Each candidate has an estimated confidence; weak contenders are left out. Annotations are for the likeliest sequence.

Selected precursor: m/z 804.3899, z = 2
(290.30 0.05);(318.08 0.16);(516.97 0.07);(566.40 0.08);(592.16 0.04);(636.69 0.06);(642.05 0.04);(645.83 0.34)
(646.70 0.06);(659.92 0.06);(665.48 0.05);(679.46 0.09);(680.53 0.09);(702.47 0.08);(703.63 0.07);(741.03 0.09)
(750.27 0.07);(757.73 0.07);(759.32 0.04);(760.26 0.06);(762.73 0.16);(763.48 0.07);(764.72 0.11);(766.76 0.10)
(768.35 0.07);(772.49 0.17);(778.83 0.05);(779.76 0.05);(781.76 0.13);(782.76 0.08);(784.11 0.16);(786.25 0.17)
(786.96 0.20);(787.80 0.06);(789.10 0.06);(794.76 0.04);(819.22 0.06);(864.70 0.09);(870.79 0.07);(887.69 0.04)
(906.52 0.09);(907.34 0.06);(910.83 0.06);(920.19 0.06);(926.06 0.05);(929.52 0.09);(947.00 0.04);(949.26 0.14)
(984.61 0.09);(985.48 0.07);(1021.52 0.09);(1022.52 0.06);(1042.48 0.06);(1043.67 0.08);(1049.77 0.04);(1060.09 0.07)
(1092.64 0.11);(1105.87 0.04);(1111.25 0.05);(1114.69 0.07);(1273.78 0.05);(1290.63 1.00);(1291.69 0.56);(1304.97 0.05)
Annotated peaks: y4 at 566.40; y5 +L at 679.46; y8 +GAV at 906.52; y9 +N[Deamidated] at 1021.52; y10 +A at 1092.64; y12 +PT at 1290.63; y12 2+ at 645.83; b3 +M[Oxidation]GI at 318.08; b7 at 702.47; b8 +G at 759.32; b10 +AV at 929.52; b11 +L at 1042.48; y12-NH3 at 1273.78; a3 at 290.30; y8 isotope at 907.34; y9 isotope at 1022.52; y12 isotope at 1291.69
Peptide: M[Oxidation]GIPTAN[Deamidated]GAVLFDER (0.95)
Modified residues: oxidation on M1 and deamidation on N7
Chemical formula: C69H110N18O24S
Theoretical neutral mass: 1606.7661 Da
Matched intensity: 45%
Bond coverage: 7 of 14
Precursor neutral mass: 1606.765 Da
Stretches of unproven order: M1-I3, P4-T5, A9-V10, F12-R15

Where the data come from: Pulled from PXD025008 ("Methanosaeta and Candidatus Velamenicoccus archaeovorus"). Recorded for this sample: run type: fraction series; organism: Methanosaeta and Candidatus Velamenicoccus archaeovorus (enrichment culture); material: cells; medium: methanogenic medium with limonene as carbon source; fraction: gel slice 01. Proteins were digested with trypsin. The measurements used LTQ Orbitrap Velos as the mass spectrometer and CID for fragmentation. The fragment scans are low resolution (about ±0.5 m/z).